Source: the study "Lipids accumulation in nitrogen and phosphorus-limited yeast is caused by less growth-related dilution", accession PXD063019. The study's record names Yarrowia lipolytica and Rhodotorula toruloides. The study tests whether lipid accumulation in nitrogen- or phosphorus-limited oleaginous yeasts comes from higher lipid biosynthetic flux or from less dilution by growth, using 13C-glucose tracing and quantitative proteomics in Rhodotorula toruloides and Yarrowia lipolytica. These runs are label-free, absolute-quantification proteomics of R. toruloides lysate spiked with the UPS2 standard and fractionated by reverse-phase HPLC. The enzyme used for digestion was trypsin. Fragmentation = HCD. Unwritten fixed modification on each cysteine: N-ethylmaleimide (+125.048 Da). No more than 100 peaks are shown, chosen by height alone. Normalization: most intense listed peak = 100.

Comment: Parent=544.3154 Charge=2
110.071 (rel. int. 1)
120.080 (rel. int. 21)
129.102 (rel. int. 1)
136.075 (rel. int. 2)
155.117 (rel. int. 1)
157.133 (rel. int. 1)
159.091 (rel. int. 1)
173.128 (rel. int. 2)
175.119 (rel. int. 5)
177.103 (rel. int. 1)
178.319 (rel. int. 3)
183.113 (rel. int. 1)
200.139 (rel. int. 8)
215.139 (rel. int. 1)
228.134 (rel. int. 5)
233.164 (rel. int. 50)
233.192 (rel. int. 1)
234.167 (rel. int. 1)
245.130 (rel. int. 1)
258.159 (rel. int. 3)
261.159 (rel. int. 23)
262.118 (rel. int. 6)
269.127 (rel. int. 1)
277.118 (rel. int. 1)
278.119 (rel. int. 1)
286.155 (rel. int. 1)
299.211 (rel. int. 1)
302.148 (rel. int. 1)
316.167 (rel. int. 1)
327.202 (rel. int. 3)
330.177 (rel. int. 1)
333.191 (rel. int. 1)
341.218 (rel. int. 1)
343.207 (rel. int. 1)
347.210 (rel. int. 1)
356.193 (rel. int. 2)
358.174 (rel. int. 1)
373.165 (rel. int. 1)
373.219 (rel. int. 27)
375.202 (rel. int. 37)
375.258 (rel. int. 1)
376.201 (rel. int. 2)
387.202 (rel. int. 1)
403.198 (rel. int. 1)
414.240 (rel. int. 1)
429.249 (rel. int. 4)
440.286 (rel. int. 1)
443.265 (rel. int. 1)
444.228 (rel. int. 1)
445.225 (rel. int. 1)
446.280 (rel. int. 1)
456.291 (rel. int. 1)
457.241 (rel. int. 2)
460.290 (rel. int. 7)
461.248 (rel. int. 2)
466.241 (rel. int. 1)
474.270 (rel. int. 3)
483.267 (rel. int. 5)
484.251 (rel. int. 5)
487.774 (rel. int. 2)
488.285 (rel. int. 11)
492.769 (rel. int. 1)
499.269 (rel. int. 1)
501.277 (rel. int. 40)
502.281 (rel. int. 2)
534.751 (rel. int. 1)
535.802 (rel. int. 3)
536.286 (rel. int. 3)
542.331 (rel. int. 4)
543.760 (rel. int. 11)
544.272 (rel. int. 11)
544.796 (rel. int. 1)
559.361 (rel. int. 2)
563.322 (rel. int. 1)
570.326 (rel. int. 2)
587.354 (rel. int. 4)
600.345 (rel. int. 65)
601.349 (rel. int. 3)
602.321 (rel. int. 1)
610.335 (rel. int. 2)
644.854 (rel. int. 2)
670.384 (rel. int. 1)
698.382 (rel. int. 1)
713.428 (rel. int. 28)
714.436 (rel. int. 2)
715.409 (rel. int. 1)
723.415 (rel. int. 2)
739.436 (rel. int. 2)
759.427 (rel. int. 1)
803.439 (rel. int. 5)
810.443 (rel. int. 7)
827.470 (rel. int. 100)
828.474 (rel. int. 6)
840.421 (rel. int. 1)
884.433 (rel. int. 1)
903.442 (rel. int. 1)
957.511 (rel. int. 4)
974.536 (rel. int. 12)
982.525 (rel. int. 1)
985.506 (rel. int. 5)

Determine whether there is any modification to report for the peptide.
No.

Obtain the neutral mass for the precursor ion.
1086.616 Da, the result of (m/z minus 1.00728) times 2.

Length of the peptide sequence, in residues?
A total of 9 residues.

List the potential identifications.
LFNLVQPTR (confidence 0.99)

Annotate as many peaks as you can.
120.08 (imm(F)) | 175.12 (y1) | 200.14 (int(NL-CO)) | 228.13 (int(NL)) | 233.16 (a2) | 234.17 (a2 isotope) | 261.16 (b2) | 262.12 (int(FN)) | 327.20 (int(NLV)) | 341.22 (int(LVQ)) | 347.21 (a3) | 356.19 (y3-NH3) | 358.17 (b3-NH3) | 373.22 (y3) | 375.20 (b3) | 414.24 (y7^2+) | 460.29 (a4) | 474.27 (int(FNLV)) | 483.27 (y4-H2O) | 484.25 (y4-NH3) | 487.77 (y8^2+) | 488.29 (b4) | 501.28 (y4) | 502.28 (y4 isotope) | 535.80 (parent-NH3^2+) | 559.36 (a5) | 570.33 (b5-NH3) | 587.35 (b5) | 600.35 (y5) | 601.35 (y5 isotope) | 698.38 (b6-NH3) | 713.43 (y6) | 714.44 (y6 isotope) | 715.41 (b6) | 810.44 (y7-NH3) | 827.47 (y7) | 828.47 (y7 isotope) | 957.51 (y8-NH3) | 974.54 (y8)

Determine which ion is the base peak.
m/z 827.470 is labelled y7, which refers to the last 7 residues (NLVQPTR), charge 1+.

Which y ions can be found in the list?
y1, y3, y4, y5, y6, y7 and y8.

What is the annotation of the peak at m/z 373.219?
The signal at m/z 373.219 is annotated y3: the last 3 residues (PTR), charge 1+.

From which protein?
Pantoate--beta-alanine ligase (RHTO0S_17e02872g, A0A061BKE1, Rhodotorula toruloides), residues 160 to 168 (not unique: other genes encoding it, 2).